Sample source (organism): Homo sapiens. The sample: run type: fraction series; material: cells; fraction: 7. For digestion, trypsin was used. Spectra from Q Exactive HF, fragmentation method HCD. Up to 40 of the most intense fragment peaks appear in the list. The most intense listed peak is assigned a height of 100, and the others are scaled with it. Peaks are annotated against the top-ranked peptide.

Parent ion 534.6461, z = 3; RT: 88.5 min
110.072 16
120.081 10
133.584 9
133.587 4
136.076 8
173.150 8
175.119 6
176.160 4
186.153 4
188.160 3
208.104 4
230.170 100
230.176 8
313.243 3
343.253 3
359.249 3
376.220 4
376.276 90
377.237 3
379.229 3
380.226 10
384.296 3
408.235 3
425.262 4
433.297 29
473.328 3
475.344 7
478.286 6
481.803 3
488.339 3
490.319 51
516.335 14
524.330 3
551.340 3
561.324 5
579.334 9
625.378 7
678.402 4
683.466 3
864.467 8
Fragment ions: 175.119 y(1) +R, 425.262 y(3) +HI, 524.330 y(4) +V, 625.378 y(5) +T, 377.237 b(1) +(tmt)-F, 478.286 b(2) +T, 579.334 b(3) +T, 678.402 b(4) +V, 864.467 b(6) +AD, 408.235 y(3)-NH3, 561.324 b(3)-H2O, 551.340 a(3), 110.072 imm. H, 120.081 imm. F, 230.170 cleaved tag
Likeliest peptide: (tmt)-FTTVADITVHIR [very strong]
Mods: a TMT 6/10/11-plex tag on the N-terminus
Mass error: +1.6 ppm
Cleavages seen: 9 of 11
Protein's organism: Homo sapiens
Precursor neutral mass: 1600.916 Da
Order not fixed by the main ion series: A5-D6, H10-I11